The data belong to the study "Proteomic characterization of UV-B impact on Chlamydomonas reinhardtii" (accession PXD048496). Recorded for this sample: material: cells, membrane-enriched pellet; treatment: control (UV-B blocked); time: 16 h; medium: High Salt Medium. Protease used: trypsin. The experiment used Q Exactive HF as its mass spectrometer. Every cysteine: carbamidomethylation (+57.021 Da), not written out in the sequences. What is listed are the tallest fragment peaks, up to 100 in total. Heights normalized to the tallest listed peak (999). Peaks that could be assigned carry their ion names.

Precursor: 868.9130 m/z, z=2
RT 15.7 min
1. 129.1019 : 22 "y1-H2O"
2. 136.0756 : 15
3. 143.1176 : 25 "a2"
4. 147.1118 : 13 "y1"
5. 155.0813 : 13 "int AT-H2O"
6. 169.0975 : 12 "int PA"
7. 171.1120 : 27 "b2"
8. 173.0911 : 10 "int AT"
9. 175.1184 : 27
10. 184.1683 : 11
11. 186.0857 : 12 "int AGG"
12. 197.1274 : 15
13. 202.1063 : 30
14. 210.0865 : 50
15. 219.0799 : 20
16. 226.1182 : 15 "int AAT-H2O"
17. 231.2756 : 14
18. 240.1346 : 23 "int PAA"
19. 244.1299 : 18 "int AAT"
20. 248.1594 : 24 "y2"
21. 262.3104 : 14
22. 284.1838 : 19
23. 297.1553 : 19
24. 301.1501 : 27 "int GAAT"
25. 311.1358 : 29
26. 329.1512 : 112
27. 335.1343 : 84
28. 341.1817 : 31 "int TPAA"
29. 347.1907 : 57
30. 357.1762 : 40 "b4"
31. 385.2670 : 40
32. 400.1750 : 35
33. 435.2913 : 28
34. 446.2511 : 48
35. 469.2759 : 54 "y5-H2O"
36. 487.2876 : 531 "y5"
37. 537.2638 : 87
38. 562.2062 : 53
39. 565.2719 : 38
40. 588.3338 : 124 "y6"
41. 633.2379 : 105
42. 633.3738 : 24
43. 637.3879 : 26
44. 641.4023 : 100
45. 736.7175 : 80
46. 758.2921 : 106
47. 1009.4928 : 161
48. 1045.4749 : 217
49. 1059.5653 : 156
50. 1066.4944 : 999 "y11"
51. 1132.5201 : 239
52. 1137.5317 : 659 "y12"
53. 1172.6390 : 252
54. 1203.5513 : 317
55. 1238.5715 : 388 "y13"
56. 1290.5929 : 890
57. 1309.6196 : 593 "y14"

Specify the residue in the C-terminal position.
Lysine (K)

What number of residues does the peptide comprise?
The peptide has 19 residues.

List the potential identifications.
AVEGAATAGGGCFTPAATK
Assignment confidence: 99%
Likely interfering peptide: YGNLSASDEQVQEAAR, charge 2, m/z 869.41; its peaks: 175.1184 is y1, 335.1343 is b3, 1132.5201 is y10, 1203.5513 is y11, 1290.5929 is y12